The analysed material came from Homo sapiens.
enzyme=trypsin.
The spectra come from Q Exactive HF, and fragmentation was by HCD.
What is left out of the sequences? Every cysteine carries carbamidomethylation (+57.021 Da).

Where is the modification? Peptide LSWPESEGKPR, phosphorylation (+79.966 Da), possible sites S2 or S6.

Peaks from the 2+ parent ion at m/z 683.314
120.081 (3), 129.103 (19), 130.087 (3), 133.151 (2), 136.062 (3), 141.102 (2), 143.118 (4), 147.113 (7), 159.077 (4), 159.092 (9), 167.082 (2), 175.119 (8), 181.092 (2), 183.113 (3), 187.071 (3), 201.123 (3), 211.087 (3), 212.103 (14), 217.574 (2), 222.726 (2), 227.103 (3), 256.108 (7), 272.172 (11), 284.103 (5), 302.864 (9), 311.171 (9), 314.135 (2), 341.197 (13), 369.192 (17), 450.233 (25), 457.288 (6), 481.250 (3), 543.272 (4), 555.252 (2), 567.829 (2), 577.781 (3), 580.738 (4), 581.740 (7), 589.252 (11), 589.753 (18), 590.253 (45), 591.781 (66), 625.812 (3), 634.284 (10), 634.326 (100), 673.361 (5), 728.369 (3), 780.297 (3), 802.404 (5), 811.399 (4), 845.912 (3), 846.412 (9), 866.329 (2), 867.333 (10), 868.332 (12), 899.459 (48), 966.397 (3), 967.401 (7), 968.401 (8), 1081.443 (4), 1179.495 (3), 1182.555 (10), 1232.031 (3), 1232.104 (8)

A fit to y8++ at 450.233, y6 at 673.361 and y8 at 899.459 is obtained with S2 and not with S6. site: S2 | peptide: LS(+79.97)WPESEGKPR.

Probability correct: 99%
Identified fragments:
- 159.092: imm. W
- 175.119: y1
- 183.113: b2-H3PO4
- 272.172: y2
- 314.135: internal-PES
- 369.192: b3-H3PO4
- 450.233: y8++
- 457.288: y4
- 543.272: y9++
- 577.781: y10-H3PO4++
- 634.326: precursor-H3PO4++
- 673.361: y6
- 780.297: b6
- 802.404: y7
- 899.459: y8